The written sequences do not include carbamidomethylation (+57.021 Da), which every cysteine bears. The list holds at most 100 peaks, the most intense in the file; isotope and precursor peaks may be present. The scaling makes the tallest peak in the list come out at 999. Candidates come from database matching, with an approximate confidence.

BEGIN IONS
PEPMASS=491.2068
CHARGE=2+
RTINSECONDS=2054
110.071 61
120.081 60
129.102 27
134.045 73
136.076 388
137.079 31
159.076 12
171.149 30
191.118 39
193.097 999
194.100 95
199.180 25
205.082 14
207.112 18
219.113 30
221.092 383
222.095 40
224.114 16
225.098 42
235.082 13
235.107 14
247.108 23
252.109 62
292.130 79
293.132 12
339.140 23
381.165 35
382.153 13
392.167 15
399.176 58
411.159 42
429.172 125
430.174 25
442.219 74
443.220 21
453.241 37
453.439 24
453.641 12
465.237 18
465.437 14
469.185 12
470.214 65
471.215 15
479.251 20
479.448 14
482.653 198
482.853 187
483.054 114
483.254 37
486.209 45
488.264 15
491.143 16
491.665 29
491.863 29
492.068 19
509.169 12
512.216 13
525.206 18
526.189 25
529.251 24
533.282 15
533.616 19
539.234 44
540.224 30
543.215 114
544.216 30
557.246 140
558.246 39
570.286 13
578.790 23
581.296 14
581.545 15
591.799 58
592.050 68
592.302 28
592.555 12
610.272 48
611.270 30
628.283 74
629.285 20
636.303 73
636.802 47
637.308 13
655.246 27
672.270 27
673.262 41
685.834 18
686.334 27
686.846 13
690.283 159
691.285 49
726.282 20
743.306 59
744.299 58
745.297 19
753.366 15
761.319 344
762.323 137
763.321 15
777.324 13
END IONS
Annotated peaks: 110.07 (H immonium), 120.08 (F immonium), 134.05 (y1), 136.08 (Y immonium), 137.08 (Y immonium iso1), 159.08 (internal SA), 191.12 (internal AF-CO), 193.10 (a2), 194.10 (a2 iso1), 205.08 (y2), 207.11 (internal YA-CO), 219.11 (internal AF), 221.09 (b2), 222.10 (b2 iso1), 224.11 (internal NH-CO), 225.10 (internal HS), 235.11 (internal YA), 252.11 (internal NH), 292.13 (b3), 293.13 (b3 iso1), 339.14 (internal NHS), 381.17 (y7(2+)), 399.18 (internal FNH), 411.16 (y4-H2O), 429.17 (y4), 430.17 (y4 iso1), 470.21 (internal AFNH), 471.22 (internal AFNH iso1), 486.21 (internal FNHS), 525.21 (y5-H2O), 526.19 (y5-NH3), 543.22 (y5), 544.22 (y5 iso1), 672.27 (y6-H2O), 690.28 (y6), 691.29 (y6 iso1), 743.31 (y7-H2O), 744.30 (y7-NH3), 745.30 (y7-NH3 iso1), 761.32 (y7), 762.32 (y7 iso1), 763.32 (y7 iso2), 777.32 (b7)
Best match: GYAFNHSAD - high, 99%
Modifications: none
Chemical formula: C43H56N12O15
Calculated monoisotopic mass: 980.3988 Da
Precursor mass error: +0.2 ppm
Bonds covered: 6 of 8
From protein: Actin-related protein 2 (ACTR2, P61160)
Residues: 201-209
Protein's organism: Homo sapiens
Neutral mass: 980.399 Da
Order not fixed by the main ion series: G1-Y2, H6-S7

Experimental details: Sample origin: Homo sapiens. Fragmentation by HCD.